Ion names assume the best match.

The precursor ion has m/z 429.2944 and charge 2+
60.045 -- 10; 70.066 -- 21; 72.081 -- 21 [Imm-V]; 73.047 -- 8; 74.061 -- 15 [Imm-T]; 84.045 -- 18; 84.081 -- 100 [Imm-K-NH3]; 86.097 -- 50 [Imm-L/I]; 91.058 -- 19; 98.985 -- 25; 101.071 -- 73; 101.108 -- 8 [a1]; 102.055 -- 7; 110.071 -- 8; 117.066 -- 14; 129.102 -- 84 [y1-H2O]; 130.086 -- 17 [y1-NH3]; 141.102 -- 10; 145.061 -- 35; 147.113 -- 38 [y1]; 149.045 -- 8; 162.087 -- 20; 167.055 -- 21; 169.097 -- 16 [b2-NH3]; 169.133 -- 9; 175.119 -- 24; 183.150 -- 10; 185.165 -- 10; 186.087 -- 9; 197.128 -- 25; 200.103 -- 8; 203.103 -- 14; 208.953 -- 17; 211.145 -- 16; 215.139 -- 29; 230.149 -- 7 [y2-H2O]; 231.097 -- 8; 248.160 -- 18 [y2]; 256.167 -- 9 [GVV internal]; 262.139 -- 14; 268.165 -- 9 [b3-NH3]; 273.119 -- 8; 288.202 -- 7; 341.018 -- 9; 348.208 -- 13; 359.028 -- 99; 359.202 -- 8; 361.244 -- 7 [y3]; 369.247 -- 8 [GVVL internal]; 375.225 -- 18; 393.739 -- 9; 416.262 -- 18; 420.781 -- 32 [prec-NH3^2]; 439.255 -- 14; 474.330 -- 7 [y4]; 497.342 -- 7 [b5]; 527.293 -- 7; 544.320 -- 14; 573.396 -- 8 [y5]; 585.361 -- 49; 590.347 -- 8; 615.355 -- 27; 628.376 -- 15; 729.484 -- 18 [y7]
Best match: KGVVLLTK
Est. probability: 99%
Theoretical neutral mass: 856.5746 Da
Precursor mass error: -0.4 ppm
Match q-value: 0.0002
Protein's organism: Frankia alni

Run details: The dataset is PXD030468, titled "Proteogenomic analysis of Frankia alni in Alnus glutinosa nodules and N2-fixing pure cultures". The sample was sourced from Frankia alni. Protein cleavage by trypsin. Which instrument? Q Exactive HF.